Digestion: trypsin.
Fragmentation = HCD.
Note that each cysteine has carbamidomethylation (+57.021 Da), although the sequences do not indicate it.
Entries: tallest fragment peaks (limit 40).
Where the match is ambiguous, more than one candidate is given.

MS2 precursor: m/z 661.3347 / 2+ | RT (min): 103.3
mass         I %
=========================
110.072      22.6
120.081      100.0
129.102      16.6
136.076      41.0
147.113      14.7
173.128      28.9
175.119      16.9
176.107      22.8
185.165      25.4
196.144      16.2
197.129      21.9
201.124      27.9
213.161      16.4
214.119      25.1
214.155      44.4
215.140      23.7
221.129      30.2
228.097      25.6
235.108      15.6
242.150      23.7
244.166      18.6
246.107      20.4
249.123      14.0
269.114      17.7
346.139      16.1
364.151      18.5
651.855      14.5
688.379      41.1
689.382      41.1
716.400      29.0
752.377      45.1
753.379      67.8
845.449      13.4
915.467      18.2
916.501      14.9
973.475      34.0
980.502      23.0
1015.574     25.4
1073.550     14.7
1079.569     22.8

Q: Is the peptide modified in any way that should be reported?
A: None.

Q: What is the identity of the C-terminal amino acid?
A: Residue: lysine (K).

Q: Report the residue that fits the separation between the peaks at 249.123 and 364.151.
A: Observed 115.028, residue mass 115.027, matched to aspartate (D).

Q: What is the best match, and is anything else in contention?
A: FTDIEPDLFPK (secure)

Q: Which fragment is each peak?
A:
120.081  F immonium
129.102  y1-H2O
147.113  y1
221.129  a2
244.166  y2
249.123  b2
346.139  b3-H2O
364.151  b3
716.400  y6
845.449  y7
1073.550  y9